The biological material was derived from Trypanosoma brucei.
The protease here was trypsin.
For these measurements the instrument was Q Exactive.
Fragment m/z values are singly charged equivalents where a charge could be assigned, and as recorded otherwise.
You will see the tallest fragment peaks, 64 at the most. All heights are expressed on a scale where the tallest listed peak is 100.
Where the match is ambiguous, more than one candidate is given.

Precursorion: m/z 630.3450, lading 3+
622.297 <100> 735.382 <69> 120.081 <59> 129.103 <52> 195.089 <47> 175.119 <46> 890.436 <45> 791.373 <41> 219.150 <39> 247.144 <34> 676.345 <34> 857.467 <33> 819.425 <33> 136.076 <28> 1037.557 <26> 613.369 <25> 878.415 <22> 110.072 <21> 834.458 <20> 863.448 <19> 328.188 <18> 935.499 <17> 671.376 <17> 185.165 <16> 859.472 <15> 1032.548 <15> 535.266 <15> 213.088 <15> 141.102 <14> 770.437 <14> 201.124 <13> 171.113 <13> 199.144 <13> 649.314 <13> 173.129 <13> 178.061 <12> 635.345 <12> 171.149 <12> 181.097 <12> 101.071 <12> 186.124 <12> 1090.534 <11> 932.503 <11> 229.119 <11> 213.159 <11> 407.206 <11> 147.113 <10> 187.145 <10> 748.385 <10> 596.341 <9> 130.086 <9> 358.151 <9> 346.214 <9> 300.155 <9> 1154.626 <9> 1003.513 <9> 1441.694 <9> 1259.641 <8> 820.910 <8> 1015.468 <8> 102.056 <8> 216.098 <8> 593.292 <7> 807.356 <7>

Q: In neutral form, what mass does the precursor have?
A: Multiplying (m/z − 1.00728) by 3 gives a neutral mass of 1888.013 Da.

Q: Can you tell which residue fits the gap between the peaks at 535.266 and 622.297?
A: Subtraction gives 87.031, which matches the residue mass of serine (S) (87.032).

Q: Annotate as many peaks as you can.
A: 175.119 = y1 | 407.206 = y3 | 535.266 = y4 | 622.297 = y5 | 735.382 = y6 | 834.458 = y7 | 935.499 = y8 | 1032.548 = y9 | 671.376 = b6 | 770.437 = b7 | 857.467 = b8 | 1037.557 = b10-H2O | 101.071 = imm. Q

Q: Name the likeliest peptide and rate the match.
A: KITNVDVSPTVISQMTR - 99%

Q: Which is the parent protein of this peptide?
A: Methyltransferase domain-containing protein (Tb07.21H15.580, Q57XQ9), residues 68 to 84.

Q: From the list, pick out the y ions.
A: y1, y3, y4, y5, y6, y7, y8 and y9.

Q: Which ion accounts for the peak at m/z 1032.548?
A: The peak at m/z 1032.548 comes from y9, that is, the last 9 residues (PTVISQMTR), charge 1+.

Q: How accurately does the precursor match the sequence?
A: m/z calculated: 630.3435. Resulting error: +2.3 ppm.